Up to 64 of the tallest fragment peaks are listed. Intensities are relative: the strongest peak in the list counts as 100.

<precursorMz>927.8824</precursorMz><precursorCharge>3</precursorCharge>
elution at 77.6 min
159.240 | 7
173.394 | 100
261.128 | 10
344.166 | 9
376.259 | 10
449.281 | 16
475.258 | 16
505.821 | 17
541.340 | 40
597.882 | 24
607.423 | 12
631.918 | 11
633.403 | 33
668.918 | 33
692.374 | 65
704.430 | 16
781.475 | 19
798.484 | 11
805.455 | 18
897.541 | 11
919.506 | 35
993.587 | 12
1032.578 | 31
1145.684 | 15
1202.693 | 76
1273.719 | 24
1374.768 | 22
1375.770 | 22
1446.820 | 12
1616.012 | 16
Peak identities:
692.374 → y6
805.455 → y7
919.506 → y8
1032.578 → y9
1145.684 → y10
1202.693 → y11
1273.719 → y12
1374.768 → y13
261.128 → b2
475.258 → b4
798.484 → b7
897.541 → b8
344.166 → b3-H2O
1375.770 → y13 13C
Peptide: IM(ox)TIPLIVLAIAAATAGLLNLPYSGLR
Assignment confidence: 90%
Other candidates: -
PTMs: oxidation on M2; Molecular formula: C129H221N31O34S; Matched intensity: 49%; Bonds covered: 12 of 26; Order not fixed by the main ion series: I1-M2, T3-I4, P5-I7, L9-A14, P22-R27

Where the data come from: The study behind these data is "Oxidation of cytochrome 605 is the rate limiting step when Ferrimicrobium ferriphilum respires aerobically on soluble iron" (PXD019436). Organism: Ferrimicrobium acidiphilum DSM 19497. enzyme=trypsin. Recorded with HCD fragmentation (instrument: Orbitrap Fusion).